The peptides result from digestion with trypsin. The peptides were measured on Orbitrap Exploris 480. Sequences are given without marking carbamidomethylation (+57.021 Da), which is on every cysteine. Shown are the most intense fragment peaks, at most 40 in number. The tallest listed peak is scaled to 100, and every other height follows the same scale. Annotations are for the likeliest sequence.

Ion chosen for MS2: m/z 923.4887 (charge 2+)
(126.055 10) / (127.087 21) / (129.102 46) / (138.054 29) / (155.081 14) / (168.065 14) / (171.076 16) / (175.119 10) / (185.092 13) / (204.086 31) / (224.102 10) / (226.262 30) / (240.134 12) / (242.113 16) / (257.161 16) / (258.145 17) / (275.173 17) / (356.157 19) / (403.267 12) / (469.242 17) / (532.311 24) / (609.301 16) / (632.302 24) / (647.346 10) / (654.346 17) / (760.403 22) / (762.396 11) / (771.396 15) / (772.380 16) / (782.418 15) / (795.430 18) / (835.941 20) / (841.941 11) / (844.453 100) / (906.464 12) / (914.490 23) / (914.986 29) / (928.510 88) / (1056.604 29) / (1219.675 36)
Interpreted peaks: y2+ at 275.173; y3+ at 403.267; y4+ at 532.311; y5+ at 647.346; y8+ at 928.510; y9+ at 1056.604; y10+ at 1219.675; y15++ at 844.453; y1-H2O+ at 129.102; y2-H2O+ at 257.161; y2-NH3+ at 258.145; y15-NH3++ at 835.941; b7-H2O+ at 609.301; precursor-H2O++ at 914.490; precursor-NH3++ at 914.986; PS internal at 185.092; PSG-H2O internal at 224.102; PSG internal at 242.113; PSGN internal at 356.157; PSGNL internal at 469.242; PSGNLY internal at 632.302; PLADEK internal at 654.346
Peptide call: GTPSGNLYKPLADEKQK - 99%
Molecular formula: C81H132N22O27 | Matched intensity: 66% | Backbone bonds with an ion: 8 of 16 | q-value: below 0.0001 | Precursor neutral mass: 1844.963 Da | Order not fixed by the main ion series: G1-T2, P3-L7, P10-A12, Q16-K17